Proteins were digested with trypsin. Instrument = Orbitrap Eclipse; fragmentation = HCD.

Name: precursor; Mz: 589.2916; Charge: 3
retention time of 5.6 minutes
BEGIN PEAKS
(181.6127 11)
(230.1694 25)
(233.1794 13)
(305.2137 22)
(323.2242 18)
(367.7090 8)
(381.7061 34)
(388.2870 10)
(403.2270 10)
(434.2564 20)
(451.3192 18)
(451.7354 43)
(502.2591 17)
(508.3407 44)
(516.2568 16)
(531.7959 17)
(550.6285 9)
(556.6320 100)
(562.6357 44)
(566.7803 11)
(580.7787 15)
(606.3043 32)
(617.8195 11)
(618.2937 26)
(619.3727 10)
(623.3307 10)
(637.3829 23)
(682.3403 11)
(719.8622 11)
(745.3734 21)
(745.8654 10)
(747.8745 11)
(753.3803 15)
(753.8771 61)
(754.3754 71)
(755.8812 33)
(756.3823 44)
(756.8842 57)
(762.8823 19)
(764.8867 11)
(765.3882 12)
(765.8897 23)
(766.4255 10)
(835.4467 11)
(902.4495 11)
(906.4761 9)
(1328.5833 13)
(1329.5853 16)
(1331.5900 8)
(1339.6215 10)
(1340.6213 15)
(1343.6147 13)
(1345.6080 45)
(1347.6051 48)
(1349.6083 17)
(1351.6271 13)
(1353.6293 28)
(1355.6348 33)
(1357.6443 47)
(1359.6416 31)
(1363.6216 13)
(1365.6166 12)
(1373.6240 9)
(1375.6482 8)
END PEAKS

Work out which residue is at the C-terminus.
K (lysine).

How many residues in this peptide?
Residue count: 10.

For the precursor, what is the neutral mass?
Evaluating 3 × (m/z − 1.00728) gives 1764.853 Da.

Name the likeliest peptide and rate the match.
[TMTpro]-EGDRAS[Phospho]EEGK[TMTpro]
Reliability: 99%

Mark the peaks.
  451.32 y1
  508.34 y2
  637.38 y3
  766.43 y4
  580.78 y7++
  434.26 b1
  606.30 b3
  381.71 b4++
  619.37 y3-H2O
  835.45 y5-H3PO4
  906.48 y6-H3PO4
  531.80 y7-H3PO4++
  617.82 y9-H3PO4++
  745.37 b4-NH3
  451.74 b6-H3PO4++
  516.26 b7-H3PO4++
  556.63 precursor-H3PO4+++
  305.21 whole tag

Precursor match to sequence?
From the calculated m/z, 589.2920, an error of -0.6 ppm follows.

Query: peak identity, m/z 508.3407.
The ion observed at m/z 508.3407 is y2. It represents the last 2 residues (GK), charge 1+.

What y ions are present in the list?
y1, y2, y3, y4 and y7.

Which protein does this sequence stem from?
E3 ubiquitin-protein ligase HUWE1 (HUWE1, Q7Z6Z7), residues 2047 to 2056.